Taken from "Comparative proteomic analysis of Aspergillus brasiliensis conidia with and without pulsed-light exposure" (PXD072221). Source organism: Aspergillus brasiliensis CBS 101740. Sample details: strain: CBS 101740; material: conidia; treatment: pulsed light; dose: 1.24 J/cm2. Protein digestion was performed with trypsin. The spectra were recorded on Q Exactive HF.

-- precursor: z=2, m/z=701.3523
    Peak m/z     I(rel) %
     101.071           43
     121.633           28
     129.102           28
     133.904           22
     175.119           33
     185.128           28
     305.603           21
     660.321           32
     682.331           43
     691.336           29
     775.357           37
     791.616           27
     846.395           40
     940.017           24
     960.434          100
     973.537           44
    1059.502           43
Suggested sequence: LTQVNADVADAER, probability 99%
Modifications: none | Intensity explained: 53% | Backbone bonds with an ion: 6 of 12 | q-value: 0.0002 | Residues the ladder does not order: L1-Q3, V8-E12
Fragment ions:
m/z 101.071: immonium Q
m/z 175.119: y1
m/z 660.321: y6
m/z 775.357: y7
m/z 846.395: y8
m/z 960.434: y9
m/z 1059.502: y10